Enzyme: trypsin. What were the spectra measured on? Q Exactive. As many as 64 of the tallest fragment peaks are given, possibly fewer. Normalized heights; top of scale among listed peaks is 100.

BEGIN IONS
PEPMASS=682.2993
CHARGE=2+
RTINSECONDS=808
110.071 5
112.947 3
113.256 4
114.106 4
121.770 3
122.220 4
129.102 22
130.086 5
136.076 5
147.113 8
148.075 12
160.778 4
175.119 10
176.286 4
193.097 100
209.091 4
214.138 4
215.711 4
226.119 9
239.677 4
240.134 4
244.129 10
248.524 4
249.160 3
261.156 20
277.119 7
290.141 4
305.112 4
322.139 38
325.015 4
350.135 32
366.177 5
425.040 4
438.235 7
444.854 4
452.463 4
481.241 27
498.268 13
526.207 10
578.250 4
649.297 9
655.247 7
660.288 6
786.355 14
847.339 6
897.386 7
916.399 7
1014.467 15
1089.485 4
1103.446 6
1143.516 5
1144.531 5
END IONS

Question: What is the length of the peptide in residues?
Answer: Peptide length = 10 residues.

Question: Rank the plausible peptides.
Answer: [Carbamidomethyl]-YEVEHC[Carbamidomethyl]LDNK
Probability: 85%

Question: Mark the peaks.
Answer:
imm H 110.071
y1-H2O 129.102
y1-NH3 130.086
imm Y 136.076
y1 147.113
a1 193.097
y2-NH3 244.129
y2 261.156
a2 322.139
b2 350.135
int(VEH) 366.177
int(VEHC[Carbamidomethyl]) 526.207
b4 578.250
y5 649.297
y6 786.355
y7-H2O 897.386
y8 1014.467
b8 1103.446
y9 1143.516

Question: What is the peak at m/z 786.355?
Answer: m/z 786.355 is identified as y6, representing the last 6 residues (HCLDNK), charge 1+.

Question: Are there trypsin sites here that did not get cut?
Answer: The peptide contains none.

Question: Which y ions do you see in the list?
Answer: y1, y2, y5, y6, y8 and y9.